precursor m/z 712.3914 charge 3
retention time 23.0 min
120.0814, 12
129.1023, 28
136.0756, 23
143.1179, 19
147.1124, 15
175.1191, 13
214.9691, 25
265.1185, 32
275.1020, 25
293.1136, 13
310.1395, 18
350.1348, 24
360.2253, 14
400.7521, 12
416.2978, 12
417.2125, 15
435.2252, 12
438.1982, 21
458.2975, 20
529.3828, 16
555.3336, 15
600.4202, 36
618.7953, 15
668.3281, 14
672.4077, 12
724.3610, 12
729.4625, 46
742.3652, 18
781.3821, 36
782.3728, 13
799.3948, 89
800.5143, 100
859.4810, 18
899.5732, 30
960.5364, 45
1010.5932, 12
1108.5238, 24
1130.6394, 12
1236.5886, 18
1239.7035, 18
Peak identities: 129.1023 (y1-H2O+); 147.1124 (y1+); 310.1395 (int PPD); 400.7521 (y7++); 416.2978 (y3+); 438.1982 (int PPDQ); 529.3828 (y4+); 600.4202 (y5+); 618.7953 (b11++); 668.3281 (b12++); 724.3610 (b6-H2O+); 729.4625 (y6+); 742.3652 (b6+); 781.3821 (b7-H2O+); 782.3728 (b7-NH3+); 799.3948 (b7+); 899.5732 (y8+); 1010.5932 (y9-NH3+); 1108.5238 (b10+); 1236.5886 (b11+); 1239.7035 (y11+)
Likeliest peptide: EDIRDLGPPDQVAEALIRK
Estimated probability: 99%
Lower-ranked matches: n/a
Mods: none; Matched intensity: 53%; Bond coverage: 11 of 18; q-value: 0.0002; Protein match: PsbP C-terminal domain-containing protein (LOC100840391, A0A0Q3SFS4); Taxon: Brachypodium distachyon; Neutral mass: 2134.152 Da; Order taken from the database: E1-L6, P9-D10, I17-R18
Probably co-isolated: EYGITAESVIAAAK (2+, m/z 711.88): 293.1136 (b2+); 350.1348 (b3+); 360.2253 (y4+); 960.5364 (y10+); 1130.6394 (y12+)

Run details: Taxonomy: Brachypodium distachyon. Sample details: material: leaf; health: healthy; extract: co-immunoprecipitation eluate, in-gel trypsin digest. Protease: trypsin. Recorded with HCD fragmentation (instrument: Q Exactive HF).